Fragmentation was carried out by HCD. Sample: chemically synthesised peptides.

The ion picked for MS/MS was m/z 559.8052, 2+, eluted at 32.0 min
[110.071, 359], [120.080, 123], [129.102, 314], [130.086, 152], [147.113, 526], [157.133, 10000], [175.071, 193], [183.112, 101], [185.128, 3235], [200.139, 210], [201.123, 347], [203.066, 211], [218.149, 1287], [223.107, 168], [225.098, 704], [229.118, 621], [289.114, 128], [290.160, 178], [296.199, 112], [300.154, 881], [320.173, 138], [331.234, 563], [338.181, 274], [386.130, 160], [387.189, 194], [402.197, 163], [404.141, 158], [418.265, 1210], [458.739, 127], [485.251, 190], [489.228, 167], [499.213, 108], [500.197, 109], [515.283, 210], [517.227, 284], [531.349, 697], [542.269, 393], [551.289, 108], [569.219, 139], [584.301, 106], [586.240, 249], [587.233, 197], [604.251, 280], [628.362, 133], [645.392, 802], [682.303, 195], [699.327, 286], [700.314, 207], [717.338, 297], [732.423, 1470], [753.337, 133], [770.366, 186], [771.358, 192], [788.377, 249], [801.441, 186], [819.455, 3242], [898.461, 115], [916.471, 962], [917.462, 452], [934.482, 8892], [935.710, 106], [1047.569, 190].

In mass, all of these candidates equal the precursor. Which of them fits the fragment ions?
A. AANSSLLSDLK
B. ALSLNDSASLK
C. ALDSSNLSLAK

C, i.e. ALDSSNLSLAK. Totals of matched b and y ions: 2 for A, 5 for B and 14 for C.

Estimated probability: 0.99
Peak labels: 147.113 [y1]; 218.149 [y2]; 331.234 [y3]; 418.265 [y4]; 531.349 [y5]; 645.392 [y6]; 732.423 [y7]; 819.455 [y8]; 934.482 [y9]; 1047.569 [y10]; 185.128 [b2]; 300.154 [b3]; 387.189 [b4]; 788.377 [b8]; 129.102 [y1-H2O]; 130.086 [y1-NH3]; 200.139 [y2-H2O]; 201.123 [y2-NH3]; 628.362 [y6-NH3]; 801.441 [y8-H2O]; 916.471 [y9-H2O]; 917.462 [y9-NH3]; 458.739 [y9-H2O²⁺]; 515.283 [y10-H2O²⁺]; 770.366 [b8-H2O]; 157.133 [a2]; 551.289 [parent-NH3²⁺]; 175.071 [int SS]; 203.066 [int DS]; 229.118 [int LD]; 289.114 [int SSN]; 402.197 [int SSNL]; 404.141 [int DSSN]